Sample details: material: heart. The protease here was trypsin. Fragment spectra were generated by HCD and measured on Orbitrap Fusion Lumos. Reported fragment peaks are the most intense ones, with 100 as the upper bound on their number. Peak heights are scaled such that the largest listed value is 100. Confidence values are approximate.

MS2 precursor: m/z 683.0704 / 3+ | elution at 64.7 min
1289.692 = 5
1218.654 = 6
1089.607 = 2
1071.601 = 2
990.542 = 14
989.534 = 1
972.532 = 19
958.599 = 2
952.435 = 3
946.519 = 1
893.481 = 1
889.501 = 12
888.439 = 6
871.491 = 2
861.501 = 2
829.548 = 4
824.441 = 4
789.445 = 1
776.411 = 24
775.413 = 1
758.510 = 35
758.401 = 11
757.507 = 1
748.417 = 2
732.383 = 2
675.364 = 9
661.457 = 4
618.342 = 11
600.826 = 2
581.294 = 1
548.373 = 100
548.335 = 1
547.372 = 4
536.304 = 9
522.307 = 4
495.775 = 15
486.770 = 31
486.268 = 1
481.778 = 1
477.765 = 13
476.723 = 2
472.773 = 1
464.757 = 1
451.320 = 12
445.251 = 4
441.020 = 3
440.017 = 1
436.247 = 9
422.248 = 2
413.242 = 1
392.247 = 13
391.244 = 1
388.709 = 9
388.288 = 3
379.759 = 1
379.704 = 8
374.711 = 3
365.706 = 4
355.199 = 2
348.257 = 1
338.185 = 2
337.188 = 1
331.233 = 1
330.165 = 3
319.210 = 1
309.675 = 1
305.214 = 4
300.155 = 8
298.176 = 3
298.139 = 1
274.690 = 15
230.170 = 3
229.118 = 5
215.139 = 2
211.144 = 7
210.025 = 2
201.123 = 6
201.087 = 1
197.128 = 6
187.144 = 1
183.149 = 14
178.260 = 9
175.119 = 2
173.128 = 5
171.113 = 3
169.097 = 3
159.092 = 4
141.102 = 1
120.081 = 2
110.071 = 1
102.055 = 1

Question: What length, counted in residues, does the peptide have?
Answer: The peptide has 14 residues.

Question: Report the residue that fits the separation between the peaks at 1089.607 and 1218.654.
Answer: Gap of 129.047 observed, consistent with residue mass 129.043 for glutamate (E).

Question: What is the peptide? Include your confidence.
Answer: (tmtpro)-SPEGTLTVEAPLPK(tmtpro) (confidence 99%)

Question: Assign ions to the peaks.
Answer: 548.373 is y2 | 758.510 is y4 | 776.411 is b5 | 972.532 is b7-H2O | 274.690 is y2(2+) | 183.149 is int(PL-CO) | 990.542 is b7 | 392.247 is b1 | 451.320 is y1 | 889.501 is b6 | 758.401 is b5-H2O | 618.342 is b3 | 675.364 is b4 | 300.155 is int(VEA) | 211.144 is int(PL) | 1218.654 is b9 | 201.123 is int(TV) | 197.128 is int(TL-H2O) | 173.128 is int(TV-CO) | 229.118 is int(VE) | 1289.692 is b10 | 661.457 is y3 | 305.214 is tag ion | 829.548 is y5 | 330.165 is int(TVE) | 169.097 is int(AP) | 748.417 is a5 | 1089.607 is b8 | 871.491 is b6-H2O | 958.599 is y6 | 1071.601 is b8-H2O | 861.501 is a6 | 215.139 is int(TL) | 102.055 is immonium E | 298.139 is int(EAP) | 201.087 is int(EA) | 331.233 is y3(2+) | 141.102 is int(AP-CO) | 379.759 is y4(2+) | 187.144 is int(TL-CO)

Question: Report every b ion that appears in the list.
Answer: b1, b3, b4, b5, b6, b7, b8, b9 and b10.

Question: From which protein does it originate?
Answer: Heat shock protein beta-1 (Hspb1, P14602), residues 162 to 175.